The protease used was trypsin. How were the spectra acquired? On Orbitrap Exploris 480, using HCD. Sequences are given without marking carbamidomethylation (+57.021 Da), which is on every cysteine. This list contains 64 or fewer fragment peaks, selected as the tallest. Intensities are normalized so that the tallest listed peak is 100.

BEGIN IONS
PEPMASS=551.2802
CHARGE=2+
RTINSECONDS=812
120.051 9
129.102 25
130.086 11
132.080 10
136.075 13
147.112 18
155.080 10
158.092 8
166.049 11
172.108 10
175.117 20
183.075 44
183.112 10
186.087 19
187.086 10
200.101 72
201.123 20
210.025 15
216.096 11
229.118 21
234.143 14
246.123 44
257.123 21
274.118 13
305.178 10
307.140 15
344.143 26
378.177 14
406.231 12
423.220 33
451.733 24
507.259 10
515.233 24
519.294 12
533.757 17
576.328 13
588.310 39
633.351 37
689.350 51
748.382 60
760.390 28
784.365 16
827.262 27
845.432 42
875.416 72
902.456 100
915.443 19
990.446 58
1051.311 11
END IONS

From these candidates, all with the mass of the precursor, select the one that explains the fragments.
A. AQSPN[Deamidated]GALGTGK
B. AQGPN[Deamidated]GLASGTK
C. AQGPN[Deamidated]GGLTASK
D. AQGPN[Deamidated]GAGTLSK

Candidate C.

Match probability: 99%
Annotated peaks: 129.102 is y1-H2O, 130.086 is y1-NH3, 147.112 is y1, 155.080 is internal-GP, 158.092 is internal-QG-CO, 172.108 is a2, 183.075 is b2-NH3, 186.087 is internal-QG, 200.101 is b2, 234.143 is y2, 257.123 is b3, 305.178 is y3, 406.231 is y4, 423.220 is y9 2+, 451.733 is y10 2+, 576.328 is y6, 633.351 is y7, 748.382 is y8, 845.432 is y9, 902.456 is y10